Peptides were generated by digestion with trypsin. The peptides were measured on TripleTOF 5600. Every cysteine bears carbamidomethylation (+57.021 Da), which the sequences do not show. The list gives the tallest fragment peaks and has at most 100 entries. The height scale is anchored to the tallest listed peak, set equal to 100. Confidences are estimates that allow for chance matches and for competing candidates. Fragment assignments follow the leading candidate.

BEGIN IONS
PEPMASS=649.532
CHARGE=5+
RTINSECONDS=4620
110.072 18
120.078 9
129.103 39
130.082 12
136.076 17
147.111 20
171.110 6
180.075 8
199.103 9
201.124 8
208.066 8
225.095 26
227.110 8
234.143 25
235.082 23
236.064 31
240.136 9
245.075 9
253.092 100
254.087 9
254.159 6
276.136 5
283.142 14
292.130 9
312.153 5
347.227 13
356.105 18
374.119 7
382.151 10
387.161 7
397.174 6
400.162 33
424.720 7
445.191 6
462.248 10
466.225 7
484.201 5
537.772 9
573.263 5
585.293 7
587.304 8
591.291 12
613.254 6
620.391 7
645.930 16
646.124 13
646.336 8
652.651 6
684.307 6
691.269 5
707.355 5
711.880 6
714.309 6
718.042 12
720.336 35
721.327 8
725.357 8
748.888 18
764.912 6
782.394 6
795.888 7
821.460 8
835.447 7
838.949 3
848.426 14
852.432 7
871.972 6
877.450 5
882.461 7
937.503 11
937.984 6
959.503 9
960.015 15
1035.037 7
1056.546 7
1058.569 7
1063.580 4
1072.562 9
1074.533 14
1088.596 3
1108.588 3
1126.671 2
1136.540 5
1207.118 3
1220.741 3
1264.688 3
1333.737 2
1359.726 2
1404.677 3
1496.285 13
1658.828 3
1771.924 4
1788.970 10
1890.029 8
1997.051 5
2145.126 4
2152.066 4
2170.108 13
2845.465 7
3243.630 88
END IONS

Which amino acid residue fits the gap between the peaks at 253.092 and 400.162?
The two peaks differ by 147.070; this matches phenylalanine (F), residue mass 147.068.

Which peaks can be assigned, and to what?
253.092 = b2+ | 129.103 = y1-H2O+ | 720.336 = y6+ | 400.162 = b3+ | 225.095 = a2+ | 234.143 = y2+ | 235.082 = b2-H2O+ | 147.111 = y1+ | 356.105 = EED-H2O internal | 110.072 = Imm-H | 136.076 = Imm-Y | 645.930 = precursor-H2O^5 | 960.015 = y17-NH3++ | 1074.533 = y9+ | 848.426 = y7+ | 1496.285 = y24++ | 646.124 = precursor-NH3^5 | 347.227 = y3+ | 2170.108 = b17+ | 591.291 = y5+ | 382.151 = b3-H2O+ | 462.248 = y4+ | 292.130 = YQ internal | 537.772 = y9++ | 959.503 = y17-H2O++ | 245.075 = ED internal | 201.124 = SL internal | 374.119 = EED internal | 1035.037 = b16++ | 424.720 = y7++ | 445.191 = EDIS internal | 652.651 = b15+++ | 254.159 = RP internal | 2152.066 = b17-H2O+ | 1658.828 = b12+

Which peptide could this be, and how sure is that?
* DHFYQFQWRPRPPSLLTPEKEEDISK, probability 0.99

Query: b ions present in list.
b2, b3, b12, b15, b16 and b17.

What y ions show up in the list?
y1, y2, y3, y4, y5, y6, y7, y9 and y24.

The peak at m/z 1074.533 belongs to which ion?
The peak at m/z 1074.533 comes from y9+, that is, the last 9 residues (PEKEEDISK), charge 1+.